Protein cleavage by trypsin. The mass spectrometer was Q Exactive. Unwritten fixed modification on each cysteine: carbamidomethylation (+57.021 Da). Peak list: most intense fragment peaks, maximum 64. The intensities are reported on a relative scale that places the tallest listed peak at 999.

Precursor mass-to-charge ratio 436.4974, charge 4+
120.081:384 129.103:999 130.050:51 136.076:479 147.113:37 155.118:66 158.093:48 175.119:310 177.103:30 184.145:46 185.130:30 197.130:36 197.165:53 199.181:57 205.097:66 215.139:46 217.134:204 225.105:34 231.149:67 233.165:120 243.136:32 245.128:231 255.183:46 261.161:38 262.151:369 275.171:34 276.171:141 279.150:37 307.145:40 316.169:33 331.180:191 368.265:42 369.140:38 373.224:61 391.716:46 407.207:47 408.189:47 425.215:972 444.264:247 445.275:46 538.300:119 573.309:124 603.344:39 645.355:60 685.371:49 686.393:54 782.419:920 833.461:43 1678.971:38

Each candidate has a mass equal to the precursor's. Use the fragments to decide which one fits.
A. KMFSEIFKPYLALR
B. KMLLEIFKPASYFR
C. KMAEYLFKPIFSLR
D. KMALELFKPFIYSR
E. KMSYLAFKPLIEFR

KMALELFKPFIYSR, labeled D.

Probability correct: 99%
Matched peaks: 175.12 (y1), 262.15 (y2), 425.22 (y3), 538.30 (y4), 685.37 (y5), 782.42 (y6), 391.72 (y6++), 331.18 (b3), 444.26 (b4), 573.31 (b5), 686.39 (b6), 833.46 (b7), 603.34 (b10++), 158.09 (y1-NH3), 245.13 (y2-NH3), 407.21 (y3-H2O), 408.19 (y3-NH3), 185.13 (AL internal), 215.14 (LE-CO internal), 233.17 (LF-CO internal), 243.14 (LE internal), 261.16 (LF internal), 276.17 (FK internal), 316.17 (MAL internal), 373.22 (FKP internal), 120.08 (imm F), 136.08 (imm Y)